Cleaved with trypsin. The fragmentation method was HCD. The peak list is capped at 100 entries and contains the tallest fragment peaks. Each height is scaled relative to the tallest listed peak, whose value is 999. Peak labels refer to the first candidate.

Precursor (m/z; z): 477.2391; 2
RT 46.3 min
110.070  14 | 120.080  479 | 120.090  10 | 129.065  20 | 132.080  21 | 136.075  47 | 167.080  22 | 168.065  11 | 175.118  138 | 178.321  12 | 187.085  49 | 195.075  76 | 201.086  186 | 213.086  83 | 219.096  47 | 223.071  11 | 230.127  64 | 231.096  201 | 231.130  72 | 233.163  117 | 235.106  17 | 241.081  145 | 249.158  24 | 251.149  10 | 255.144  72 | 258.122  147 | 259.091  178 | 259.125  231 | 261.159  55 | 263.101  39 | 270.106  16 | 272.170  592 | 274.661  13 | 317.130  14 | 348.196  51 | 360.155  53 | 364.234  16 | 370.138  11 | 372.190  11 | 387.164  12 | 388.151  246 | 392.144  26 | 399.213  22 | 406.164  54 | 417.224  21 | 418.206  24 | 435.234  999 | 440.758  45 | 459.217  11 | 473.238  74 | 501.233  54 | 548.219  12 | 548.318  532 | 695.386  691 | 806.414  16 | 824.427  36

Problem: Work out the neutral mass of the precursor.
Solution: Multiplying (m/z − 1.00728) by 2 gives a neutral mass of 952.464 Da.

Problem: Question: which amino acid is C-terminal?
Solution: R (arginine).

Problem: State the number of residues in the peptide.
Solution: 7 residues long.

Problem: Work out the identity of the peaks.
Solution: 175.118 (y(1)) | 272.170 (y(2)) | 435.234 (y(3)) | 548.318 (y(4)) | 274.661 (y(4)++) | 695.386 (y(5)) | 348.196 (y(5)++) | 824.427 (y(6)) | 259.091 (b(2)) | 406.164 (b(3)) | 255.144 (y(2)-NH3) | 417.224 (y(3)-H2O) | 418.206 (y(3)-NH3) | 806.414 (y(6)-H2O) | 241.081 (b(2)-H2O) | 388.151 (b(3)-H2O) | 501.233 (b(4)-H2O) | 231.096 (a(2)) | 233.163 (FL-CO internal) | 261.159 (FL internal) | 120.080 (imm F) | 136.075 (imm Y)

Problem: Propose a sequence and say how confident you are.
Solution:
1) EEFLYPR (prob. 0.99)

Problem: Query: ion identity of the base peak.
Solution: m/z 435.234, ion y(3), the last 3 residues (YPR), charge 1+.

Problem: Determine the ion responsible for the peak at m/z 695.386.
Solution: At m/z 695.386: y(5), corresponding to the last 5 residues (FLYPR), charge 1+.

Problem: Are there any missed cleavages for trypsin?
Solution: Count: 0.

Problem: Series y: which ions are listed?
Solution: y1, y2, y3, y4, y5 and y6.